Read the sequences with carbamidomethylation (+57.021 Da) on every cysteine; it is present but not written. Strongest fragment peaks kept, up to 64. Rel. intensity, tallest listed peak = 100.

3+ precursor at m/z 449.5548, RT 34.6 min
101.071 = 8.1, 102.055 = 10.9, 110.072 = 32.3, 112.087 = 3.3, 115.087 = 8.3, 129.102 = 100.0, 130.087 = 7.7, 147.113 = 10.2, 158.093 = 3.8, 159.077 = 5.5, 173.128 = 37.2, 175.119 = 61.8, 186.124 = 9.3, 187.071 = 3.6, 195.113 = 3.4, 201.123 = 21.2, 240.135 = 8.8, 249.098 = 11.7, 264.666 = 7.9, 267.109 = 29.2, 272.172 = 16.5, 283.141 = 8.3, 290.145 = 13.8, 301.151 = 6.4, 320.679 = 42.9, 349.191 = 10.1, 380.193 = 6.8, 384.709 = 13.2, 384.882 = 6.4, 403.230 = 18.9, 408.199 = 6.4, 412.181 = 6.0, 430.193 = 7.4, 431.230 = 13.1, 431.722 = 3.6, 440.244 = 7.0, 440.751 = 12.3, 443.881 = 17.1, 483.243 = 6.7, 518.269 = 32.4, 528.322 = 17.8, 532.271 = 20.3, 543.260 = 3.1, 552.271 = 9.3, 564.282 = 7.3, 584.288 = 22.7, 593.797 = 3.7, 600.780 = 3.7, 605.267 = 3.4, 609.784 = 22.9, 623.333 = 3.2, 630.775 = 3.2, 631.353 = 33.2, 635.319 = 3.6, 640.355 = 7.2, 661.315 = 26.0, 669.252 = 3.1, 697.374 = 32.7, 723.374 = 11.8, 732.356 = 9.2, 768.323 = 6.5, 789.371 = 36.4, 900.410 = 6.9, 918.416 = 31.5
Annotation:
175.119 y1
290.145 y2
403.230 y3
532.271 y4
661.315 y5
732.356 y6
789.371 y7
918.416 y8
552.271 y10^2
609.784 y11^2
301.151 b3
408.199 b8^2
158.093 y1-NH3
900.410 y8-H2O
543.260 y10-H2O^2
600.780 y11-H2O^2
283.141 b3-H2O
443.881 precursor-NH3^3
430.193 internal DGKE
102.055 immonium E
112.087 immonium R-NH3
Peptide call: KDGKEGAEEIDR
Probability correct: 0.99
Mods: none; Explained intensity: 34%; Cleavages seen: 11 of 11; Source protein: Pre-mRNA-splicing factor 38B (PRPF38B, Q5VTL8); Neutral mass: 1345.643 Da; Residues the ladder does not order: none

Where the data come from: Species of origin: Homo sapiens. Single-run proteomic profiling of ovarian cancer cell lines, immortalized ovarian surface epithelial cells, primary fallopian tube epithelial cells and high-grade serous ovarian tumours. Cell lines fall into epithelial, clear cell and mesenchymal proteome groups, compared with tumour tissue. Conditions of this sample: material: cell line; strain: PEO1. Proteolysis was carried out with trypsin. Fragmentation was carried out by HCD.